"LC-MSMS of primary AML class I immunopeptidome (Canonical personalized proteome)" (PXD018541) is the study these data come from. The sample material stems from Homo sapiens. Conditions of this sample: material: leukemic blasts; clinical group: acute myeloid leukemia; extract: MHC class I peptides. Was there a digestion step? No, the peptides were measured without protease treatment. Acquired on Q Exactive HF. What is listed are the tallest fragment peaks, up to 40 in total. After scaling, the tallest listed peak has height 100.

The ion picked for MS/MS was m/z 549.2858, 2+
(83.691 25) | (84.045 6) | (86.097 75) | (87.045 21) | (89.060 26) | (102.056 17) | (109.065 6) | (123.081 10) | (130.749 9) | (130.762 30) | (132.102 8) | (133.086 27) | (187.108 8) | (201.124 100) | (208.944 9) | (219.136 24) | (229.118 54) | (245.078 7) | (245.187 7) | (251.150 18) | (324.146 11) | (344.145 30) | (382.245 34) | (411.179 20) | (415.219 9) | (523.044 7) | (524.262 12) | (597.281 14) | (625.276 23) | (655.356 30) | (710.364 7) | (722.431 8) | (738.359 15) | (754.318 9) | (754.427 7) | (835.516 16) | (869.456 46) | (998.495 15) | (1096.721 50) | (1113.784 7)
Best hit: VEDVSWHLL [0.99]
Formula: C51H76N12O15
Error: +1.6 ppm
Explained intensity: 59%
Bond coverage: 7 of 8
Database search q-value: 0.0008
Neutral mass: 1096.557 Da
Order taken from the database: S5-W6
Peak labels: 84.045 (Imm-E-H2O) | 86.097 (Imm-L/I) | 102.056 (Imm-E) | 132.102 (y1) | 187.108 (int(VS)) | 201.124 (a2) | 229.118 (b2) | 245.078 (int(ED)) | 245.187 (y2) | 251.150 (int(HL)) | 324.146 (int(WH)) | 344.145 (b3) | 382.245 (y3) | 411.179 (int(SWH)) | 524.262 (int(SWHL)) | 655.356 (y5) | 754.427 (y6) | 869.456 (y7) | 998.495 (y8)